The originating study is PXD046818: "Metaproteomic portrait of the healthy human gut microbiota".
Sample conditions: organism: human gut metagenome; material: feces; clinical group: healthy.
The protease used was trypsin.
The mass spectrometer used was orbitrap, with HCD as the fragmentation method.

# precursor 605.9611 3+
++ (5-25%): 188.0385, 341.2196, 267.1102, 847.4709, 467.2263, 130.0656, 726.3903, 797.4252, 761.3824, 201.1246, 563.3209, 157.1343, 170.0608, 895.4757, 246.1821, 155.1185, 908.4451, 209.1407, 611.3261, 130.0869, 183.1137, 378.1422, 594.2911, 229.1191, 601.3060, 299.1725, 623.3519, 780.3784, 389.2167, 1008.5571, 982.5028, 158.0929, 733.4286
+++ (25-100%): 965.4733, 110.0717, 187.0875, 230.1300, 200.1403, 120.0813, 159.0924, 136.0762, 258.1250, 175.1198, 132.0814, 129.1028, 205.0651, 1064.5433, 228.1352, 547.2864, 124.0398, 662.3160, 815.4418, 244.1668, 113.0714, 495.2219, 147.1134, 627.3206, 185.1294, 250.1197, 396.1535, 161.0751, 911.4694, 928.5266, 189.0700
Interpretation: AWVEEHVGFVDSAVDR [0.99]
Mods: none
Calculated monoisotopic mass: 1814.8588 Da
Share of listed intensity explained: 39%
Cleavages seen: 10 of 15
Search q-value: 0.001
Measured neutral mass: 1814.861 Da
Order taken from the database: A1-W2, V3-E5, S12-A13, V14-D15
Fragment assignments: {"110.07": "imm H", "120.08": "imm F", "158.09": "y1-NH3", "159.09": "imm W", "175.12": "y1", "230.13": "a2", "258.13": "b2", "378.14": "int. EEH-H2O", "389.22": "y3", "396.15": "int. EEH", "495.22": "int. VEEH", "547.29": "y5", "601.31": "y11 2+", "662.32": "y6", "761.38": "y7", "908.45": "y8", "965.47": "y9", "1064.54": "y10"}